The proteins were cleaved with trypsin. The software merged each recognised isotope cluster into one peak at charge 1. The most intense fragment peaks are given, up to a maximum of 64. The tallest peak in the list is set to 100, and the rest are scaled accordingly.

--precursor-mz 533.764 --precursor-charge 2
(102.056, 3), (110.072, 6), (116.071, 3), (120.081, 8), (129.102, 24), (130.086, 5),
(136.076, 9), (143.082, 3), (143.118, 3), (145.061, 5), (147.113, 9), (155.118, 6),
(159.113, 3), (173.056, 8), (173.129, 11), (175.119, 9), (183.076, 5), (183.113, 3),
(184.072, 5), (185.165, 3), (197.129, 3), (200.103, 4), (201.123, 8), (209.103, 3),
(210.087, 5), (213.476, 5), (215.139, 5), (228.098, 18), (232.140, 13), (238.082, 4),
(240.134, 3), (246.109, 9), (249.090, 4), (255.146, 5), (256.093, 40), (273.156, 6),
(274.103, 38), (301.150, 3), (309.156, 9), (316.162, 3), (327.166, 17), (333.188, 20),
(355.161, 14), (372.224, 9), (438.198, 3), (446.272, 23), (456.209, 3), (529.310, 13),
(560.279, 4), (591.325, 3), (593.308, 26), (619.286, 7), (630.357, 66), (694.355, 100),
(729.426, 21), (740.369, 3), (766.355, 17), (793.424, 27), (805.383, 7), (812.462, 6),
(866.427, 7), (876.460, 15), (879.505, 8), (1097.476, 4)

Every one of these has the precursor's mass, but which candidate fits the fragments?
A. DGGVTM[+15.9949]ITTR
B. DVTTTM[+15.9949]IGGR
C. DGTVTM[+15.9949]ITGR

C; DGTVTM[+15.9949]ITGR. Matched ions (b and y): 2 for A, 2 for B and 9 for C.

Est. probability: 99%
Peak annotations: 145.061 a2, 173.056 b2, 173.129 internal TV-CO, 175.119 y1, 183.113 internal TV-H2O, 197.129 internal IT-H2O, 201.123 internal TV, 215.139 internal IT, 232.140 y2, 246.109 a3, 249.090 internal TM[+15.9949], 256.093 b3-H2O, 274.103 b3, 316.162 y3-NH3, 333.188 y3, 355.161 b4-H2O, 446.272 y4, 456.209 b5-H2O, 529.310 y5-CH4SO, 593.308 y5, 630.357 y6-CH4SO, 694.355 y6, 729.426 y7-CH4SO, 793.424 y7, 876.460 y8-H2O